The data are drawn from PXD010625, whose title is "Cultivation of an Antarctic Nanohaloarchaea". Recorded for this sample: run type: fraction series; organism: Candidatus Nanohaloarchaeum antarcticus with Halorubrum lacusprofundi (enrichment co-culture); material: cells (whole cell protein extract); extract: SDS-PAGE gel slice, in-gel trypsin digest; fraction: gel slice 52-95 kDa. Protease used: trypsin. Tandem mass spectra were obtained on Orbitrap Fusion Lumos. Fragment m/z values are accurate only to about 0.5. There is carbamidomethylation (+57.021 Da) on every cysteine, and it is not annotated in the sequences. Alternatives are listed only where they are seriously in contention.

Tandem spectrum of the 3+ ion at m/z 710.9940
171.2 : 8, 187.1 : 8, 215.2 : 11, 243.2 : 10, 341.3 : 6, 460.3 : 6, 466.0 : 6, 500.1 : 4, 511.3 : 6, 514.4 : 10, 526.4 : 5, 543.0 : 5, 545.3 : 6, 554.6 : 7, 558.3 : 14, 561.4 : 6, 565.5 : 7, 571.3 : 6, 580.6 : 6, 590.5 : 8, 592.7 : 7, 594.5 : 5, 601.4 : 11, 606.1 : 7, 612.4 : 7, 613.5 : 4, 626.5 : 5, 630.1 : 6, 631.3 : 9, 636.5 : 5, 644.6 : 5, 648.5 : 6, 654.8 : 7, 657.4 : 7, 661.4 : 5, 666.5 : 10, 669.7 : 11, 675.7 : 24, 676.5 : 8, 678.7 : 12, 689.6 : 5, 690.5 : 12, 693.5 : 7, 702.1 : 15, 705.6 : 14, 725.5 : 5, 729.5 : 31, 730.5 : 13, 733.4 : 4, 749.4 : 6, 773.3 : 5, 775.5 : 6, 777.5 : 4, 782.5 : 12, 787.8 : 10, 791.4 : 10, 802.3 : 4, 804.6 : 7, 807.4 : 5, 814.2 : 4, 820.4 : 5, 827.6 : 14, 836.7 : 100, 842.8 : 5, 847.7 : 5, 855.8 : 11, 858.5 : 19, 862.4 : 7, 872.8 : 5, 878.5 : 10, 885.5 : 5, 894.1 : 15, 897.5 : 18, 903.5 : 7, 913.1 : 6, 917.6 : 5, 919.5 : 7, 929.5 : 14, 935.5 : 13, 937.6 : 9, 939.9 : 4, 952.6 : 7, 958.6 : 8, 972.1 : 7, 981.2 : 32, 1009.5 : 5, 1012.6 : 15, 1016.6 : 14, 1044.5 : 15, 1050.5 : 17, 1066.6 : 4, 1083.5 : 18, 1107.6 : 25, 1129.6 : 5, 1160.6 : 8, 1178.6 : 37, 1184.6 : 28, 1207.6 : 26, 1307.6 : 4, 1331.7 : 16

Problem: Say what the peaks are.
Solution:
mz,ion
511.3,y(4)
626.5,y(5) +D
725.5,y(6) +V
897.5,y(8) +GD
1012.6,y(9) +D
1083.5,y(10) +A
1184.6,y(11) +T
1331.7,y(12) +F
666.5,y(12)++
702.1,y(13)++ +A
787.8,y(15)++ +DG
836.7,y(16)++ +P
558.3,y(16)+++
894.1,y(17)++ +D
937.6,y(18)++ +S
981.2,y(19)++ +S
1016.6,y(20)++ +A
171.2,b(2) +VA
460.3,b(5) +SSD
729.5,b(8) +PDG
827.6,y(16)-H2O++
782.5,b(9)-H2O
929.5,b(10)-H2O

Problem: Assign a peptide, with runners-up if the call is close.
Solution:
- VASSDPDGAFTADGDVDKHAR | 99%

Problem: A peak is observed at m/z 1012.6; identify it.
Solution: The peak at m/z 1012.6 belongs to y(9), i.e. the last 9 residues (DGDVDKHAR), charge 1+.

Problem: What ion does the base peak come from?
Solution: That peak, m/z 836.7, is y(16)++: the last 16 residues (PDGAFTADGDVDKHAR), charge 2+.